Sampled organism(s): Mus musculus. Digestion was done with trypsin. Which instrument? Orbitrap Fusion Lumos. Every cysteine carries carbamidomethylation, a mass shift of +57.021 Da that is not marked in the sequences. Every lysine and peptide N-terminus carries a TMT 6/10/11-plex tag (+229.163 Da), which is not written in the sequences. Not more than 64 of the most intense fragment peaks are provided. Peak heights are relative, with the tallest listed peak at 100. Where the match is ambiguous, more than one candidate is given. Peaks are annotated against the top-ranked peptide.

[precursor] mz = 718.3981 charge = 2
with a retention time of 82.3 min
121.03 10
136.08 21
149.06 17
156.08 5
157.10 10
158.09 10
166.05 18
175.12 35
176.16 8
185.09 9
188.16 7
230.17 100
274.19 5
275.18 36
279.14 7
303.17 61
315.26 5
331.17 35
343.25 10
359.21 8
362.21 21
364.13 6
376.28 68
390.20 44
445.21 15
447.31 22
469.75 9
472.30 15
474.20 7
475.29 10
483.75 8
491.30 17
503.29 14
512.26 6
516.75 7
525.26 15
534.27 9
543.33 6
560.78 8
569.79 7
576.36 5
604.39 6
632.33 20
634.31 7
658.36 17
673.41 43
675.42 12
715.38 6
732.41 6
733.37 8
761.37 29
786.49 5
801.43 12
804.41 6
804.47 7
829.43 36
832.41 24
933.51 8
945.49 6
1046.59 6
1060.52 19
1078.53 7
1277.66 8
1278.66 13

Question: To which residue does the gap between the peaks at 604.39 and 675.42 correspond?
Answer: The residue matching the gap of 71.03 is alanine (A), residue mass 71.04.

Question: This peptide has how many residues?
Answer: 8 amino acid residues.

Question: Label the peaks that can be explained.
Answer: y(1) = 376.28, y(2) = 491.30, y(3) = 604.39, y(4) = 675.42, y(5) = 804.47, y(6) = 933.51, y(7) = 1046.59, b(1) = 390.20, b(2) = 503.29, b(3) = 632.33, b(4) = 761.37, b(5) = 832.41, b(6) = 945.49, b(7) = 1060.52, a(1) = 362.21, a(2) = 475.29, a(4) = 733.37, a(5) = 804.41, whole tag = 230.17

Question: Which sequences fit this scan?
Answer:
1) CIEEAIDK [0.99]

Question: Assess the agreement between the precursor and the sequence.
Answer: Compared with the calculated m/z (718.3970), the error amounts to +1.6 ppm.

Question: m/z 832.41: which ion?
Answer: At m/z 832.41 the ion is b(5), which denotes the first 5 residues (CIEEA), charge 1+.

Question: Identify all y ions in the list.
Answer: y1, y2, y3, y4, y5, y6 and y7.